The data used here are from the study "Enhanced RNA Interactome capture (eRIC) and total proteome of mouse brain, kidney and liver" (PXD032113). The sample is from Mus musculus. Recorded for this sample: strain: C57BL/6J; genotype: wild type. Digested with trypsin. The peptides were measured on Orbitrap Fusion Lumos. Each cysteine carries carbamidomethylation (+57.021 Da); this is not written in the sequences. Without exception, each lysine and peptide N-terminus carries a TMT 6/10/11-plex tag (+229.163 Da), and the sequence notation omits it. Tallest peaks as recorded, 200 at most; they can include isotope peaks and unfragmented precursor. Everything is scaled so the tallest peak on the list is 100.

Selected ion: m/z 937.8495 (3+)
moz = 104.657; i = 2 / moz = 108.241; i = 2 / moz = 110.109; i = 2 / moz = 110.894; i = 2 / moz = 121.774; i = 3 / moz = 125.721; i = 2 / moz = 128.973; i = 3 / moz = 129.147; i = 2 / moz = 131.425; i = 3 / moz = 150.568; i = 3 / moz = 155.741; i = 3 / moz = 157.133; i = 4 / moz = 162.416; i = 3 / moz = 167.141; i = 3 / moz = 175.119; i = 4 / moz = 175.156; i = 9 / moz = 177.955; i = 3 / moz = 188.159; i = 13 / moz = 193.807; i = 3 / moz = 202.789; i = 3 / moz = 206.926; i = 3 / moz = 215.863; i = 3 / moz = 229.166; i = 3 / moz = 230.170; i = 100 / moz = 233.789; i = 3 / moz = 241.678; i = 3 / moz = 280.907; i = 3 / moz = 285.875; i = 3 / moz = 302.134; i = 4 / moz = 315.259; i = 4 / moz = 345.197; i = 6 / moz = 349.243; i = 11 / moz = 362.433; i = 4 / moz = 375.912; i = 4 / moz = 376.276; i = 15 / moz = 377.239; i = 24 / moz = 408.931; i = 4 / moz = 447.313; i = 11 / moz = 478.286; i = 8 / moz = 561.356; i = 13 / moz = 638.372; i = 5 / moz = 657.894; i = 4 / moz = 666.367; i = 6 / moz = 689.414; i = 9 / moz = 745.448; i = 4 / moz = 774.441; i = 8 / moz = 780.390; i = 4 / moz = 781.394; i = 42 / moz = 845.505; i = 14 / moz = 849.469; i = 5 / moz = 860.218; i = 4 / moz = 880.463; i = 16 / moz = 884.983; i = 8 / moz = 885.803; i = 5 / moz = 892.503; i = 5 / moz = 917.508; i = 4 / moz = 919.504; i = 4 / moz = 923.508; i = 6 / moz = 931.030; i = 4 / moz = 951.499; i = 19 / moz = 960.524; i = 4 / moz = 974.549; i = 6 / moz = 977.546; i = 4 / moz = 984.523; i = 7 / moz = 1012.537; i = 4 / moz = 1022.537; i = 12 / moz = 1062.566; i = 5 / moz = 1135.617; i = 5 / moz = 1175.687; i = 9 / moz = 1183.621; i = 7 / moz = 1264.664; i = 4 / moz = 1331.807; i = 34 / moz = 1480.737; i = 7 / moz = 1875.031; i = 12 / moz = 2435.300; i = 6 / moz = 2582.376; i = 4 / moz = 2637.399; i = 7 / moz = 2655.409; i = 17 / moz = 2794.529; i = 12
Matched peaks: 376.276 y1 +K, 447.313 y2 +A, 561.356 y3 +N, 689.414 y4 +Q, 845.505 y6 +GV, 974.549 y7 +E, 1331.807 y8 +K, 774.441 y10²⁺ +TD, 931.030 y13²⁺ +AIE, 2435.300 y19, 377.239 b1 +F, 478.286 b2 +T, 666.367 b4 +TS, 781.394 b5 +D, 880.463 b6 +V, 951.499 b7 +A, 1022.537 b8 +A, 1135.617 b9 +I, 1264.664 b10 +E, 1480.737 b12 +TD, 919.504 b13²⁺ +K, 1012.537 b15²⁺ +EG, 657.894 y8-NH3²⁺, 349.243 a1, 638.372 a4, 923.508 a7, 302.134 internal SDV, 230.170 cleaved tag
Assignment: FTTSDVAAIETDKEGVQNAK [high]
Modifications: only the fixed ones; Elemental formula: C114[13C]12H206N27[15N]3O41; Monoisotopic mass: 2810.5270 Da; Error: -0.1 ppm; Matched intensity: 63%; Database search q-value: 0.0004; From protein: Hexokinase-1 (Hk1, P17710)